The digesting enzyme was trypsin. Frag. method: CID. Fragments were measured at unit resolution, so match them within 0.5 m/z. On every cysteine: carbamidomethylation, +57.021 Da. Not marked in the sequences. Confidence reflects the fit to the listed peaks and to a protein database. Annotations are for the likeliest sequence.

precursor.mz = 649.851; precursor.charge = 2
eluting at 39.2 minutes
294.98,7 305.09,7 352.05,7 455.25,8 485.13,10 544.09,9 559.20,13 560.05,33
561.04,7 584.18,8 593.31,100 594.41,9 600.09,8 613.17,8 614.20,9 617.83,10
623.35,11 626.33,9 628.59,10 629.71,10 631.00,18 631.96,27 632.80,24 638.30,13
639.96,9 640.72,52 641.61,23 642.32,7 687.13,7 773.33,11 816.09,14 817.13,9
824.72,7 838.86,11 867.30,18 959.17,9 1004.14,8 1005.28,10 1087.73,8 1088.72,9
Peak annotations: [(305.09, "y3"), (560.05, "y6"), (773.33, "y8"), (959.17, "y10"), (593.31, "y12²⁺"), (455.25, "b4"), (639.96, "b6"), (642.32, "y7-NH3"), (584.18, "y12-H2O²⁺"), (640.72, "parent-H2O²⁺"), (561.04, "y6+i")]
Candidates, best first: {"LPEDANVAAISAK": 0.99}
Mods: none
Calculated monoisotopic mass: 1297.6878 Da
Intensity explained: 43%
Cleavages seen: 7 of 12
Neutral mass: 1297.687 Da